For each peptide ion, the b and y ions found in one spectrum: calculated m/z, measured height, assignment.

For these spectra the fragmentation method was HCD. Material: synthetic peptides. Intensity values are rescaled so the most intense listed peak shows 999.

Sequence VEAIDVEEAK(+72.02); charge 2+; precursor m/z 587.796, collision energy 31
229.118 999 b2
290.171 10 y2
300.155 501 b3
419.214 140 y3
473.740 42 y8^2
528.266 53 b5
538.261 34 y9^2
548.256 217 y4
647.325 120 y5
756.377 79 b7
762.352 349 y6
875.436 416 y7
946.473 639 y8
1075.515 264 y9

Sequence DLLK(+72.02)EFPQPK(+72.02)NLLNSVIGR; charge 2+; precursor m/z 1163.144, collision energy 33
175.119 77 y1
229.118 176 b2
232.140 143 y2
342.202 98 b3
345.224 103 y3
444.293 37 y4
531.325 82 y5
542.318 112 b4
641.878 77 y11^2
645.368 95 y6
671.361 101 b5
705.907 10 y12^2
754.433 41 y13^2
758.452 98 y7
818.429 22 b6
827.967 31 y14^2
871.536 63 y8
985.579 106 y9
1185.695 23 y10
1282.748 609 y11
1410.806 69 y12
1507.859 999 y13
1654.927 220 y14
1783.970 110 y15

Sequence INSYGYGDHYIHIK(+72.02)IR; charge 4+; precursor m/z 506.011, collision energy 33
175.119 270 y1
228.134 169 b2
288.203 81 y2
301.205 17 y4^2
315.166 33 b3
369.735 85 y5^2
384.561 26 y8^3
426.277 35 y6^2
441.910 81 y10^3
488.319 264 y3
496.265 60 y11^3
507.808 63 y7^2
515.272 131 y12^3
569.626 38 y13^3
576.338 365 y8^2
601.403 347 y4
633.851 64 y9^2
662.362 369 y10^2
738.462 537 y5
743.894 233 y11^2
772.404 999 y12^2
851.546 378 y6
853.936 204 y13^2
897.452 51 y14^2
1014.609 301 y7
1151.668 44 y8
1323.717 24 y10

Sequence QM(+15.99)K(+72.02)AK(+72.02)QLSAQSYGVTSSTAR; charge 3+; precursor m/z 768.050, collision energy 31
175.119 378 y1
246.156 78 y2
276.101 71 b2
347.204 64 y3
361.196 17 y7^2
374.189 166 b5^2
434.236 9 y4
438.218 166 b6^2
476.217 95 b3
494.760 157 b7^2
521.268 307 y5
538.276 275 b8^2
547.254 258 b4
578.783 37 y11^2
622.315 553 y6
681.340 23 b11^2
721.384 224 y7
747.371 230 b5
778.389 999 y15^2
778.405 999 y8
791.383 36 b13^2
875.429 518 b6
941.469 430 y9
988.513 138 b7
1028.501 451 y10
1064.515 13 b19^2
1075.545 36 b8
1146.582 39 b9
1156.559 322 y11
1227.596 77 y12
1314.628 92 y13
1427.713 36 y14

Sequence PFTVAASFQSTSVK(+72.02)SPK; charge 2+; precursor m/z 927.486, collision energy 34
147.113 174 y1
244.166 387 y2
245.128 825 b2
331.198 305 y3
346.176 999 b3
445.245 192 b4
516.282 229 b5
517.280 61 y9^2
531.314 467 y4
587.319 129 b6
630.382 169 y5
705.367 48 y13^2
717.414 206 y6
818.462 181 y7
905.494 473 y8
1033.552 289 y9
1180.621 296 y10
1267.653 758 y11
1338.690 699 y12
1409.727 705 y13
1508.796 207 y14
1609.843 142 y15

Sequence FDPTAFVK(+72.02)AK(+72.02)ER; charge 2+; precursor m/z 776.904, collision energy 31
175.119 833 y1
263.103 76 b2
304.162 16 y2
360.155 15 b3
461.203 17 b4
504.278 86 y3
575.315 173 y4
645.856 194 y10^2
679.309 46 b6
775.431 219 y5
778.377 999 b7
874.499 249 y6
1021.568 359 y7
1092.605 172 y8
1193.652 113 y9
1290.705 59 y10
1405.732 25 y11

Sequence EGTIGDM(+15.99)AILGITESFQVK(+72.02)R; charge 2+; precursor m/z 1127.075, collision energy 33
175.119 174 y1
187.071 36 b2
288.119 107 b3
375.235 100 y2
401.203 16 b4
458.225 11 b5
474.303 73 y3
573.251 27 b6
602.362 62 y4
749.430 76 y5
791.324 41 b8
836.462 219 y6
904.408 34 b9
965.505 136 y7
1066.553 498 y8
1179.637 171 y9
1236.658 999 y10
1349.742 915 y11
1462.826 277 y12
1533.864 213 y13
1680.899 26 y14
1852.947 30 y16

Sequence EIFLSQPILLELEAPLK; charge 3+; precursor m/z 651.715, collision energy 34
147.113 184 y1
243.134 507 b2
260.197 103 y2
279.168 19 y5^2
335.710 11 y6^2
357.250 999 y3
390.202 302 b3
428.287 622 y4
456.774 12 y8^2
503.286 130 b4
557.329 273 y5
590.318 66 b5
618.384 37 y11^2
670.413 454 y6
718.377 226 b6
799.456 607 y7
815.430 55 b7
912.540 652 y8
912.548 652 y16^2
928.514 46 b8
1025.624 628 y9
1041.598 38 b9
1138.708 59 y10
1235.761 290 y11
1450.852 17 y13

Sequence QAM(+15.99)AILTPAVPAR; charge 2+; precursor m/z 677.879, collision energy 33
175.119 155 y1
200.103 66 b2
305.687 19 y6^2
343.209 238 y3
347.138 85 b3
418.175 109 b4
442.277 29 y4
513.314 22 y5
531.260 59 b5
610.367 687 y6
644.344 14 b6
711.415 550 y7
824.499 999 y8
937.583 270 y9
1008.620 298 y10
1012.550 13 b10
1155.655 77 y11

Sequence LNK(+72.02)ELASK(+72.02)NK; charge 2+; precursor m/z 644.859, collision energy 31
147.113 999 y1
228.134 440 b2
261.156 258 y2
310.174 9 y5^2
428.250 511 b3
431.237 33 y7^2
461.272 99 y3
514.785 75 b8^2
531.295 274 y8^2
548.304 704 y4
557.293 247 b4
571.806 41 b9^2
588.317 175 y9^2
619.341 670 y5
670.377 19 b5
732.425 796 y6
828.446 38 b7
861.468 511 y7
1028.562 431 b8
1061.584 301 y8
1175.627 69 y9

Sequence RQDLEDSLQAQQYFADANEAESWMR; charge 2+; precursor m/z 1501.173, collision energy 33
175.119 346 y1
400.194 416 b3
579.271 206 y4
642.321 181 b5
757.348 999 b6
779.350 151 y6
1093.473 916 y9
1908.872 279 b16